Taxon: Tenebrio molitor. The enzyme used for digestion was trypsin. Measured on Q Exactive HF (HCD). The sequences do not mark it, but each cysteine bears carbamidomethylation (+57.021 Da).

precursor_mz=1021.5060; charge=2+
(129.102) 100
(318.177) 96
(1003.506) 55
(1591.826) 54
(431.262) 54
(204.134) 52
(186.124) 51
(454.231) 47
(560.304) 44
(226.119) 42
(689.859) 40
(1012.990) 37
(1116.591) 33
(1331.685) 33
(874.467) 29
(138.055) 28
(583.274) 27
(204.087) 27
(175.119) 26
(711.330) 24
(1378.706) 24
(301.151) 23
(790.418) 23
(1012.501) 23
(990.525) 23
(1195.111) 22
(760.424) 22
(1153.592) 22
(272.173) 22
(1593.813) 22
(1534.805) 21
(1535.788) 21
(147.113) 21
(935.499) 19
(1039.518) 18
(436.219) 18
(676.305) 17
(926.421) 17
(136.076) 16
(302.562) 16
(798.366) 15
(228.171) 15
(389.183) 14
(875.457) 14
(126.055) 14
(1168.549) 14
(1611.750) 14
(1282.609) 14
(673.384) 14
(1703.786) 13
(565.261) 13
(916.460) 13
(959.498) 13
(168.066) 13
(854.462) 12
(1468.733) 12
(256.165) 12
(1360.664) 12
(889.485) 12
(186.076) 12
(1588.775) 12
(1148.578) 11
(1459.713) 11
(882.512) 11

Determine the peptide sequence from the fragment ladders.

Precursor: m/z 1021.5060; charge: 2+; neutral mass: 2040.997 Da.

y series, C-terminal residue first, counted from water plus a proton (19.018):
y1 147.113: +128.095 = K
y2 204.134: +57.021 = G
y3 318.177: +114.043 = N
y4 431.262: +113.085 = L/I
y5 560.304: +129.042 = E
y6 673.384: +113.080 = L/I
y7 760.424: +87.040 = S
y8 874.467: +114.043 = N
y9 1003.506: +129.039 = E
y10 1116.591: +113.085 = L/I
y12 1331.685: +215.094 = maybe N + T, or Q + S; order not shown
y14 1588.775: +257.090 = maybe C(+57.02) + P, or E + Q; order not shown
y15 1703.786: +115.011 = D
Remainder from the last y ion to MH+: 338.22 = an unassigned stretch

b ions in order from the N-terminus, measured from a proton (1.007):
b(n) 454.231: +453.224 = an unassigned stretch
b(n) 583.274: +129.043 = E
b(n) 711.330: +128.056 = Q
b(n) 798.366: +87.036 = S
b(n) 926.421: +128.055 = Q
b(n) 1039.518: +113.097 = L/I
b(n) 1168.549: +129.031 = E
b(n) 1282.609: +114.060 = N
b(n) 1611.750: +329.141 = an unassigned stretch

Sequence with mass gaps: <338.22>DEQSQLENSLELNGK. L is written for L/I.

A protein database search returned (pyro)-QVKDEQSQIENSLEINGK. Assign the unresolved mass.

338.22 Da is (pyro)-QVK, whose residues add up to 338.195.
Its calculated mass is 2040.996 Da, and the precursor gives 2040.997.

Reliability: 99%
What each peak is: 129.102 -> y1-H2O; 147.113 -> y1; 186.124 -> y2-H2O; 204.134 -> y2; 228.171 -> int(VK); 301.151 -> y3-NH3; 318.177 -> y3; 431.262 -> y4; 436.219 -> b4-H2O; 454.231 -> b4; 560.304 -> y5; 565.261 -> b5-H2O; 583.274 -> b5; 673.384 -> y6; 676.305 -> b12-H2O^2+; 711.330 -> b6; 760.424 -> y7; 798.366 -> b7; 874.467 -> y8; 916.460 -> y16^2+; 926.421 -> b8; 1003.506 -> y9; 1012.501 -> precursor-H2O^2+; 1012.990 -> precursor-NH3^2+; 1039.518 -> b9; 1116.591 -> y10; 1168.549 -> b10; 1282.609 -> b11; 1331.685 -> y12; 1588.775 -> y14; 1611.750 -> b14; 1703.786 -> y15